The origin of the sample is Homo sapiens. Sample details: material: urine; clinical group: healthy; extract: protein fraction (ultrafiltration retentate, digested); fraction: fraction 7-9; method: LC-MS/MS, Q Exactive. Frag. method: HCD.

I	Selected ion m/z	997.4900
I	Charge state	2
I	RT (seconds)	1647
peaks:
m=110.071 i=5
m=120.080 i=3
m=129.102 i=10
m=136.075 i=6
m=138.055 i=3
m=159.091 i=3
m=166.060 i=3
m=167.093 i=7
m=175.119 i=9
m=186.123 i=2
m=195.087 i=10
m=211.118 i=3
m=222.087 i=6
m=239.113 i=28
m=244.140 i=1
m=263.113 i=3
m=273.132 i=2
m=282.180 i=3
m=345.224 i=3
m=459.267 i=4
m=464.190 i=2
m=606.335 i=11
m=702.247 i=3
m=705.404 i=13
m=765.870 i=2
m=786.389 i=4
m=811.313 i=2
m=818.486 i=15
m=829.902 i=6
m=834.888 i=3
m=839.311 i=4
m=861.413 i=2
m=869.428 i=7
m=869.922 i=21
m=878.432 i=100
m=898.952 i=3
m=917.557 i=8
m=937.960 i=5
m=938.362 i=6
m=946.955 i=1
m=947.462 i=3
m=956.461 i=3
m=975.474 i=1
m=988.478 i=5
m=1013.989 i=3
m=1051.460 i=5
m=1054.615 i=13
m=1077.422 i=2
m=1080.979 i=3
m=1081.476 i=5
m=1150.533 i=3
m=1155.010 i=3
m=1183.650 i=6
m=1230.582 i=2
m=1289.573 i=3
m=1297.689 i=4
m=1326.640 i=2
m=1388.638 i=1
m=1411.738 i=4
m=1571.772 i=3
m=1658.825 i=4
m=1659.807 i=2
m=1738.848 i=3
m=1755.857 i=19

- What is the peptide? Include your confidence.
    THPSC(+57.02)NNEHVIVFNGIR, 99%

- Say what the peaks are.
  Imm-H: 110.071
Imm-F: 120.080
y1: 175.119
a2: 211.118
b2: 239.113
y3: 345.224
y4: 459.267
y5: 606.335
int. PSC(+57.02)NNE: 702.247
y6: 705.404
y13^2: 786.389
b7: 811.313
y7: 818.486
y14^2: 829.902
y15-H2O^2: 869.428
y15-NH3^2: 869.922
y15^2: 878.432
y8: 917.557
y16-H2O^2: 937.960
y16^2: 946.955
y16^2 isotope: 947.462
prec-H2O^2: 988.478
y9: 1054.615
b9: 1077.422
y10: 1183.650
b11: 1289.573
y11: 1297.689
b12: 1388.638
y12: 1411.738
y13: 1571.772
y15-NH3: 1738.848
y15: 1755.857